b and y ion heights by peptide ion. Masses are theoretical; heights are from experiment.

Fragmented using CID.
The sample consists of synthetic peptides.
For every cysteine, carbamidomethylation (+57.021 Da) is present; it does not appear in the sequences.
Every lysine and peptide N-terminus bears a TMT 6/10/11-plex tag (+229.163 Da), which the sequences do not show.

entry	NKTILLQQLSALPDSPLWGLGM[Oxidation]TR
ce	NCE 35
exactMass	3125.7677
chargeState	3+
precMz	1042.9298
ProductMz	int (%)	assignment
480.223	2	y4
514.847	1	b5++
571.389	2	b6++
635.418	4	b7++
650.329	4	y6
673.332	5	y12++
699.448	14	b8++
729.874	2	y13++
755.990	22	b9++
799.506	18	b10++
835.024	40	b11++
891.566	100	b12++
915.603	1	b4
997.606	7	b14++
1028.687	1	b5
1046.545	2	y9
1133.577	6	y10
1141.771	2	b6
1146.191	4	b17++
1239.230	7	b18++
1248.604	1	y11
1267.741	2	b19++
1269.829	2	b7
1324.283	3	b20++
1345.657	61	y12
1458.741	9	y13
1510.972	1	b9
1529.778	3	y14
1616.810	5	y15
1669.041	2	b11
1729.894	1	y16
1782.125	4	b12
//

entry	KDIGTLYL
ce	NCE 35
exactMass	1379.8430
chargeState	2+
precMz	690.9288
ProductMz	int (%)	assignment
295.165	4	y2
408.249	5	y3
436.784	7	b4++
487.308	24	b5++
543.850	61	b6++
587.428	4	b1
625.381	100	b7++
679.403	2	y6
702.455	12	b2
815.539	3	b3
872.561	3	b4
973.608	4	b5
1086.692	6	b6
//

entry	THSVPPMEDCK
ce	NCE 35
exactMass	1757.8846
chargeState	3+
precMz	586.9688
ProductMz	int (%)	assignment
327.692	1	b4++
376.276	2	y1
536.306	2	y2
553.265	100	y7++
554.787	24	b8++
555.309	4	b3
612.300	1	b9++
651.333	2	y3
654.377	39	b4
780.376	1	y4
1008.469	1	y6
//

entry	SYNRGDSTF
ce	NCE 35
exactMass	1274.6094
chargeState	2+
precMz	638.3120
ProductMz	int (%)	assignment
267.134	1	y2
317.202	2	b1
375.708	5	b4++
404.219	2	b5++
461.733	100	b6++
480.266	4	b2
505.249	7	b7++
555.773	12	b8++
594.308	6	b3
750.410	1	b4
796.358	2	y7
959.422	4	y8
//

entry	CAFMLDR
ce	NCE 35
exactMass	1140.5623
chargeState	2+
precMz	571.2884
ProductMz	int (%)	assignment
175.119	29	y1
290.146	2	y2
376.692	3	y6++
390.201	16	b1
403.230	3	y3
461.238	12	b2
534.270	6	y4
608.306	28	b3
681.339	9	y5
739.347	40	b4
752.376	33	y6
852.431	24	b5
967.458	100	b6
//

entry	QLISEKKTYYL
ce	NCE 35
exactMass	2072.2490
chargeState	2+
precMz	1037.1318
ProductMz	int (%)	assignment
358.229	15	b1
471.313	21	b2
579.368	2	b6++
584.397	21	b3
637.400	9	y6++
671.429	6	b4
701.921	1	y7++
745.437	8	y8++
757.997	32	b7++
800.472	13	b5
801.979	8	y9++
808.521	30	b8++
858.521	16	y10++
890.053	100	b9++
916.534	12	y5
971.584	66	b10++
1157.729	9	b6
1273.792	19	y6
1402.835	7	y7
1489.867	34	y8
1602.951	14	y9
1716.035	10	y10
//

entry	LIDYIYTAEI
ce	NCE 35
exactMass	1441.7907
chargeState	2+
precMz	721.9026
ProductMz	int (%)	assignment
261.145	18	y2
332.182	6	y3
343.254	12	b1
433.229	18	y4
596.293	35	y5
734.429	12	b4
847.513	88	b5
1010.576	94	b6
1111.624	53	b7
1182.661	100	b8
1311.703	12	b9
//

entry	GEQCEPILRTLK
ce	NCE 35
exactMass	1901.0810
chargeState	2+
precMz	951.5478
ProductMz	int (%)	assignment
287.192	4	b1
376.276	15	y1
416.234	20	b2
489.360	7	y2
535.368	13	y7++
544.293	12	b3
590.407	16	y3
599.890	2	y8++
656.848	5	b9++
679.905	2	y9++
704.323	20	b4
707.372	7	b10++
743.934	34	y10++
746.509	17	y4
763.914	28	b11++
808.456	6	y11++
833.366	72	b5
859.593	12	y5
930.419	32	b6
972.677	3	y6
1043.503	13	b7
1069.729	100	y7
1156.587	13	b8
1198.772	14	y8
1312.688	6	b9
1358.803	14	y9
1413.736	4	b10
1486.861	10	y10
1526.820	12	b11
1615.904	2	y11
//

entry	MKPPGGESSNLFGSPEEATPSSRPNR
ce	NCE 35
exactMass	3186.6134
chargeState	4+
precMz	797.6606
ProductMz	int (%)	assignment
271.816	4	y7+++
289.162	1	y2
315.178	3	y5++
329.177	1	y9+++
359.738	27	b2++
361.211	13	b1
386.215	14	y3
407.220	9	y7++
408.264	3	b3++
415.206	3	y11+++
447.557	1	y12+++
457.744	3	y8++
485.301	6	b5++
493.262	20	y9++
513.812	8	b6++
544.597	1	y15+++
557.784	38	y10++
578.333	33	b7++
582.292	1	y16+++
621.849	15	b8++
629.348	4	y5
649.317	5	y18+++
665.365	20	b9++
670.831	29	y12++
714.347	18	y13++
716.380	3	y6
718.469	41	b2
721.342	8	y20+++
722.387	100	b10++
740.349	8	y21+++
742.858	38	y14++
778.929	100	b11++
813.433	14	y7
815.521	5	b3
816.392	30	y15++
824.058	20	y24+++
852.463	32	b12++
872.934	15	y16++
880.974	16	b13++
912.574	3	b4
914.480	4	y8
924.490	51	b14++
929.956	10	y17++
934.809	6	b23+++
943.144	38	y25+++
969.596	4	b5
973.472	5	y18++
985.517	5	y9
1005.174	32	b25+++
1016.988	25	y19++
1026.617	4	b6
1037.538	11	b16++
1081.509	5	y20++
1102.059	13	b17++
1110.020	5	y21++
1114.560	3	y10
1137.578	4	b18++
1138.531	9	y22++
1155.660	4	b7
1187.057	10	y23++
1188.101	5	b19++
1235.583	46	y24++
1236.628	16	b20++
1280.144	3	b21++
1323.660	5	b22++
1340.655	1	y12
1401.710	1	b23++
1556.851	3	b11
1703.919	1	b12
//

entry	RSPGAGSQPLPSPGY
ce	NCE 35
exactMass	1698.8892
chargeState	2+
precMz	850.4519
ProductMz	int (%)	assignment
336.155	59	y3
386.271	6	b1
421.738	2	b7++
423.187	5	y4
473.303	5	b2
485.767	18	b8++
520.240	27	y5
534.293	19	b9++
590.835	41	b10++
627.378	3	b4
633.324	3	y6
639.362	9	b11++
682.878	60	b12++
698.415	6	b5
730.377	17	y7
731.404	7	b13++
755.436	4	b6
759.915	21	b14++
842.468	2	b7
970.527	52	b8
1067.579	3	b9
1073.526	2	y11
1180.664	100	b10
1227.600	9	y13
1314.632	3	y14
1364.748	22	b12
//

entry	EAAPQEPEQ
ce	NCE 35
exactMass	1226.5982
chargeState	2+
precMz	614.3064
ProductMz	int (%)	assignment
359.213	8	b1
373.172	77	y3
430.250	6	b2
501.287	49	b3
502.214	19	y4
598.340	49	b4
726.398	12	b5
727.326	31	y6
798.363	5	y7
855.441	100	b6
869.400	5	y8
952.494	1	b7
1081.536	5	b8
//